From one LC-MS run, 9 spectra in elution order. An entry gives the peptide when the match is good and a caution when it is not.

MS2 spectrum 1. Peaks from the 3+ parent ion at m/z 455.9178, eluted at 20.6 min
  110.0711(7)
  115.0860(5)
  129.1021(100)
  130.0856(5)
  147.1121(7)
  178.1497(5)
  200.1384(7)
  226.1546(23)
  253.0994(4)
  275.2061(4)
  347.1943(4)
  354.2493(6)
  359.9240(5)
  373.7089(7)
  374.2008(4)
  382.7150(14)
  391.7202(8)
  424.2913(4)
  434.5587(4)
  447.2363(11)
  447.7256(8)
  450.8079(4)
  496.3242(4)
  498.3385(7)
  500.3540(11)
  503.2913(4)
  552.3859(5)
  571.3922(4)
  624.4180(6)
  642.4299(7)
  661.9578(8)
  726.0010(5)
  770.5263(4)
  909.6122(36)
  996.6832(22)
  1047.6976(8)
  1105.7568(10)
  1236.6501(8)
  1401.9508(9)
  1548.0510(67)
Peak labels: no assignments
Top candidate: no reliable match

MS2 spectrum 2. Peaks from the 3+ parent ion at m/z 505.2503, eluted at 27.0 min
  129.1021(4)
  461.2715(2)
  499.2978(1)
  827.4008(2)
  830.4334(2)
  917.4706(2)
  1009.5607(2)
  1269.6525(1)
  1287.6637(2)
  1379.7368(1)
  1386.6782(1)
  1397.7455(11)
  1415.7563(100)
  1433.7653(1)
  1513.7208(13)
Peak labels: no assignments
Top candidate: not identified

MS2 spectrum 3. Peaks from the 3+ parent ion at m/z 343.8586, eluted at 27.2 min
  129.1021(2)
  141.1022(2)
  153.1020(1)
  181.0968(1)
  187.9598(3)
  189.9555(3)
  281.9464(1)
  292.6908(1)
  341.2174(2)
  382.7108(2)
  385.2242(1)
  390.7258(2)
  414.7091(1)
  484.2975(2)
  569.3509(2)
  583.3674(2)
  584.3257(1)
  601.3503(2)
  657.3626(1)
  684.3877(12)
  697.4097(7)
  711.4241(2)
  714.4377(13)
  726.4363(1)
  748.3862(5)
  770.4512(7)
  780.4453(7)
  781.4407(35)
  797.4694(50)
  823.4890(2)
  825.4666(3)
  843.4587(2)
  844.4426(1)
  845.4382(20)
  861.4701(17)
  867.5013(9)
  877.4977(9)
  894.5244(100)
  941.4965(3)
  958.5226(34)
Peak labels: 714.4377: y6 | 861.4701: y7 +M(ox) | 958.5226: y8 +P | 484.2975: y4-17 | 583.3674: y5-17 | 697.4097: y6-17 | 797.4694: y7-64 | 844.4426: y7-17 | 894.5244: y8-64 | 941.4965: y8-17 | 141.1022: a2
Top candidate: APM(ox)NVRRGL
P(correct): 90%
Also possible: none in contention
Elemental formula: C42H76N16O12S | Precursor error: -0.9 ppm | Protein's organism: Homo sapiens

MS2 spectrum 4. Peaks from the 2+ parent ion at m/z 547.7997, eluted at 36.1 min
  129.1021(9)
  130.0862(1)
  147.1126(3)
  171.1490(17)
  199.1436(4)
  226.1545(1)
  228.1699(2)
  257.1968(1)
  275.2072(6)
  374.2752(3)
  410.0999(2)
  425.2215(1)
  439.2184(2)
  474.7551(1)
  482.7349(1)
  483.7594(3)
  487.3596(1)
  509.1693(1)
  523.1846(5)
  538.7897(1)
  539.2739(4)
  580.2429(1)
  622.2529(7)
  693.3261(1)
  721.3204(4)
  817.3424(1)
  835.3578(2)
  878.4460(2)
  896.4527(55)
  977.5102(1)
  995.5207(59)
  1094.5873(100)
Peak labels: no assignments
Top candidate: unidentified

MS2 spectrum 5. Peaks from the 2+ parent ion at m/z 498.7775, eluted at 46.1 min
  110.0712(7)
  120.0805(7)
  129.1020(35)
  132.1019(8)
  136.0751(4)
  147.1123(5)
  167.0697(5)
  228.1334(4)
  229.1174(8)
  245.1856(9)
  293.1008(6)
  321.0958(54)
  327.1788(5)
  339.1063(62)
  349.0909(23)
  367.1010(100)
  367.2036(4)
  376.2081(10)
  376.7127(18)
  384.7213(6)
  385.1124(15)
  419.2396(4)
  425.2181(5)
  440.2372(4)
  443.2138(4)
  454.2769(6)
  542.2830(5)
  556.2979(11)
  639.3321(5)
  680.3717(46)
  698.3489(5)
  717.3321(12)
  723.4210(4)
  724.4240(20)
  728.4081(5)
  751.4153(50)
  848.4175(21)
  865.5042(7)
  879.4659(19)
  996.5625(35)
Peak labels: 454.2769: b4 | 680.3717: b6 +PE | 751.4153: b7 +A | 376.2081: b7^2 | 879.4659: b8 +Q | 440.2372: b8^2 | 228.1334: y2-18 | 229.1174: y2-17 | 639.3321: y6-17 | 367.2036: b7-18^2
Top candidate: SPRLPEAQV
P(correct): 75%
Also possible: none in contention

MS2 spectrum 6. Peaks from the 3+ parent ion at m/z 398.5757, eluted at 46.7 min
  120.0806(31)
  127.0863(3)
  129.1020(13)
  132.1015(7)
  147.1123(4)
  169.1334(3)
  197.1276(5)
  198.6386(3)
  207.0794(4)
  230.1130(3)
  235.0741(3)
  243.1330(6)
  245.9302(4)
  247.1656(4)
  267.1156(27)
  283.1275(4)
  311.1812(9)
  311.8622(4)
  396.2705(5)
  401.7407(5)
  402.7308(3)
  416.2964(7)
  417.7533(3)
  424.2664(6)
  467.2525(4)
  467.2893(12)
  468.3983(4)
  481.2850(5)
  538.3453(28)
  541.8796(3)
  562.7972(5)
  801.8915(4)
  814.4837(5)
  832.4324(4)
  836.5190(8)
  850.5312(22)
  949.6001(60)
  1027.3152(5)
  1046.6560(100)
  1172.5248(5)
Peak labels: no assignments
Top candidate: no reliable match

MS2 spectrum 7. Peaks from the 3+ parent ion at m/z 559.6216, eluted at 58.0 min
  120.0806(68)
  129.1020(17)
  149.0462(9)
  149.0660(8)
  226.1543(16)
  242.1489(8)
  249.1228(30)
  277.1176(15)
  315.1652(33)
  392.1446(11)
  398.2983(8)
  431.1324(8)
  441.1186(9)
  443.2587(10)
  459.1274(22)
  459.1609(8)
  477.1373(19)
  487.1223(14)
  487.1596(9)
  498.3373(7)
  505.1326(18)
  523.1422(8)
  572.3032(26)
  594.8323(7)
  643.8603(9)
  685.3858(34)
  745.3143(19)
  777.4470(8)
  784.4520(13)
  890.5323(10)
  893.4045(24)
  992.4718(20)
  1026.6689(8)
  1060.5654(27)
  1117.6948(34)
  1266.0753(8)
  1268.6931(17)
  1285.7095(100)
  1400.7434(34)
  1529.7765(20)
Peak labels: 315.1652: y3 +PQA | 443.2587: y4 +K | 572.3032: y5 +E | 685.3858: y6 +I | 784.4520: y7 +V | 1060.5654: y9 +FE | 594.8323: y10^2 +K | 1285.7095: y11 +P | 1400.7434: y12 +D | 1529.7765: y13 +E | 277.1176: b2 +FE | 392.1446: b3 +D | 893.4045: b7 | 992.4718: b8 +V | 1268.6931: y11-17 | 249.1228: a2 | 226.1543: internal PK | 120.0806: F immonium
Top candidate: FEDPKFEVIEKPQA
P(correct): 99%
Also possible: none in contention
Elemental formula: C78H117N17O24 | Precursor error: -1.6 ppm | Protein's organism: Homo sapiens

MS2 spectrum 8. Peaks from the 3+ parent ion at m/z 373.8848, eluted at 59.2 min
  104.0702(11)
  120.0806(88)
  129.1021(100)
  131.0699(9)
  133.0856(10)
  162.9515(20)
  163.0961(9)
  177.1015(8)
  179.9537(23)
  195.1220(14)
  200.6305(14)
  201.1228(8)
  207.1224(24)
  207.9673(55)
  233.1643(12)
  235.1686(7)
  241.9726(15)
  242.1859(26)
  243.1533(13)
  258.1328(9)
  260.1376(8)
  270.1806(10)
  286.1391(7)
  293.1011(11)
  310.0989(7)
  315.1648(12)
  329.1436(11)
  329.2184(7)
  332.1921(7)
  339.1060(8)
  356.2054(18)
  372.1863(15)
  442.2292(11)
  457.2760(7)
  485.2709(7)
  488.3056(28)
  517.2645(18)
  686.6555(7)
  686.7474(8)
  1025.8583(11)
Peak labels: no assignments
Top candidate: no peptide assigned

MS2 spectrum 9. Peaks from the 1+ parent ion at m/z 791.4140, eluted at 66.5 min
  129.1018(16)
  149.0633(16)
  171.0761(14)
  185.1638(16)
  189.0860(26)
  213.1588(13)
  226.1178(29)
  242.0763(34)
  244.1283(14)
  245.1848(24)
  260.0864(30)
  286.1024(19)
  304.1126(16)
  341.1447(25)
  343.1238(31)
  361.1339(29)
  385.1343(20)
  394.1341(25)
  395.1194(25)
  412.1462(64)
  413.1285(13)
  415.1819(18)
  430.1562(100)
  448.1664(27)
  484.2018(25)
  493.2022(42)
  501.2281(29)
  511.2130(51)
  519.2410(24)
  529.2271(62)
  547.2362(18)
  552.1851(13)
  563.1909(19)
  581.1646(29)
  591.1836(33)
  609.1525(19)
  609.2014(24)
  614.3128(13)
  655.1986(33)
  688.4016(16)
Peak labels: 245.1848: y2 +LL | 189.0860: b2 +ST | 304.1126: b3 +D | 361.1339: b4 +G | 448.1664: b5 +S | 547.2362: b6 +V | 343.1238: b4-18 | 430.1562: b5-18 | 529.2271: b6-18 | 519.2410: a6 | 226.1178: internal GSV-18 | 242.0763: internal DGS-18 | 244.1283: internal GSV | 260.0864: internal DGS
Top candidate: STDGSVLL
P(correct): 90%
Also possible: none in contention
Elemental formula: C33H58N8O14 | Precursor error: -0.7 ppm | Protein's organism: Homo sapiens

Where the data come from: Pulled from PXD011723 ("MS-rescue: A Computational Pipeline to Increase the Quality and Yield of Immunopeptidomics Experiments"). This one is from Homo sapiens. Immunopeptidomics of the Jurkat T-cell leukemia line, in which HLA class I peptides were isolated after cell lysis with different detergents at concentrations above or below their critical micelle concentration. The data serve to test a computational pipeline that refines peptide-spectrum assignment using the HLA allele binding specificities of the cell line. Data were acquired on peptides that had not been treated with a protease. Measured on Orbitrap Fusion Lumos.